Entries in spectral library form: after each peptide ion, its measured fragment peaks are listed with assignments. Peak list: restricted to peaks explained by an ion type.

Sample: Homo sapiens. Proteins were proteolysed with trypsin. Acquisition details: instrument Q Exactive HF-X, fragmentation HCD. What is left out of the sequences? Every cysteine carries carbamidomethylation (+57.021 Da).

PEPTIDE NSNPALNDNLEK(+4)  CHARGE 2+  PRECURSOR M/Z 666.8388
202.083(544) b2+
262.171(49) y2-H2O+
280.181(49) y2+
298.115(58) b3-H2O+
299.099(105) b3-NH3+
316.125(147) b3+
509.281(307) y9++
622.335(95) y5+
736.377(302) y6+
849.460(345) y7+
920.502(205) y8+
1000.525(70) y9-NH3+
1017.551(1000) y9+
1114.572(47) y10-NH3+
1131.595(97) y10+
Estimated confidence: confident, 99%

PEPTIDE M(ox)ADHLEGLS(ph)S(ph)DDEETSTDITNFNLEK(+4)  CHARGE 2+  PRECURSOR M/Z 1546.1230
393.264(462) y3+
443.174(356) a4+
471.168(336) b4+
507.308(662) y4+
520.250(430) b5-CH4SO+
556.257(265) a5+
584.255(581) b5+
649.295(342) b6-CH4SO+
654.376(642) y5+
713.295(1000) b6+
768.426(524) y6+
869.468(927) y7+
883.399(804) b8+
982.548(601) y8+
1097.567(323) y9+
1198.614(261) y10+
1285.635(584) y11+
1386.718(462) y12+
1423.631(278) y25-H3PO4++
1644.789(417) y14+
1645.780(526) y14+ M+1
Estimated confidence: fairly confident, 90%

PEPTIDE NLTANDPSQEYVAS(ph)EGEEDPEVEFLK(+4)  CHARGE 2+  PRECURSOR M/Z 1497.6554
200.140(85) a2+
227.103(43) internal PE
228.134(169) b2+
264.223(50) y2+
311.170(93) b3-H2O+
313.150(44) internal PSQ
329.183(75) b3+
382.209(113) b4-H2O+
402.162(188) internal TAND
411.290(152) y3+
442.193(121) internal PSQE
455.214(44) internal PEVE
540.337(192) y4+
602.284(49) internal PEVEF
605.258(95) internal PSQEY
611.279(62) b6-H2O+
612.259(69) b6-NH3+
629.289(148) b6+
639.403(116) y5+
704.325(105) internal PSQEYV
865.498(1000) y7+
924.409(48) b9-NH3+
941.419(58) b9+
980.532(168) y8+
1053.454(97) b10-NH3+
1070.466(97) b10+
1109.573(109) y9+
1134.530(180) y20-H3PO4++
1216.514(52) b11-NH3+
1233.549(92) b11+
1238.598(60) y10+
1295.635(217) y11+
1315.584(75) b12-NH3+
1332.602(88) b12+
1406.664(45) y12-H2O+
1424.677(92) y12+
1493.697(164) y13-H3PO4+
1564.734(706) y14-H3PO4+
1591.677(93) y13+
1662.736(79) y14+
1663.798(255) y15-H3PO4+
1761.767(48) y15+
1826.865(246) y16-H3PO4+
1924.838(48) y16+
1955.899(88) y17-H3PO4+
2268.078(224) y20-H3PO4+
2366.025(56) y20+
Estimated confidence: confident, 99%